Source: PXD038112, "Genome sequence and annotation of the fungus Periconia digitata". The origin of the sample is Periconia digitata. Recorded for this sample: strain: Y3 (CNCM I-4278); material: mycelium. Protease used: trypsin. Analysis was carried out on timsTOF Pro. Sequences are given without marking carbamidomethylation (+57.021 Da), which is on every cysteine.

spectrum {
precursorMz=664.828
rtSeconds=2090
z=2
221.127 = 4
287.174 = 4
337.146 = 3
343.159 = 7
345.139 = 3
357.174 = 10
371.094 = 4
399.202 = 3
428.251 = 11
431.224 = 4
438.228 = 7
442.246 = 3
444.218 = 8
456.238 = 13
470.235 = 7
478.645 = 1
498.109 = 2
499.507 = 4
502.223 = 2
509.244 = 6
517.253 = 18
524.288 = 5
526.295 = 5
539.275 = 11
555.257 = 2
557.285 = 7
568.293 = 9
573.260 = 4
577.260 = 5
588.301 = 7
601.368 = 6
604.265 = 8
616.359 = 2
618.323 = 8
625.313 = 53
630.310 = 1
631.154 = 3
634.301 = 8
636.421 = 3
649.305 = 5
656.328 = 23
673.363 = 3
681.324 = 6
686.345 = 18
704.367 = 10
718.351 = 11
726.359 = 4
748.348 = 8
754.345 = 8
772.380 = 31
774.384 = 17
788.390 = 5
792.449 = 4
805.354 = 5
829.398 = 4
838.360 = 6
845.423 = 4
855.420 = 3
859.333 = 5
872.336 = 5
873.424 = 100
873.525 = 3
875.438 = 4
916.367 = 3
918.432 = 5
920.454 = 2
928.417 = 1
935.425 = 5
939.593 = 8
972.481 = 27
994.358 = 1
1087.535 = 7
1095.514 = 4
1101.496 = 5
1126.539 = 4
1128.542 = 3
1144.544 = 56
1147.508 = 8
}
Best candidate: AIGDVTFGPMLAH
Posterior probability: 99%
Mods: none | Elemental formula: C60H93N15O17S | Calculated monoisotopic mass: 1327.6595 Da | Share of listed intensity explained: 57% | Bonds covered: 7 of 12 | Protein: Dihydrolipoyl dehydrogenase (PDIGIT_LOCUS8031, A0A9W4XRK9) | Location: 354-366 | Protein's organism: Periconia digitata | Precursor neutral mass: 1327.641 Da | Specificity: one end was not made by the enzyme | Order not fixed by the main ion series: A1-I2, P9-H13
Peaks accounted for:
873.424 y8
1144.544 y11
625.313 y6
772.380 y7
972.481 y9
656.328 prec-NH3++
686.345 b7-H2O
456.238 b5
539.275 b6-H2O
428.251 a5
704.367 b7
357.174 b4
568.293 y5
557.285 b6
1087.535 y10
438.228 b5-H2O
1126.539 y11-H2O
855.420 y8-H2O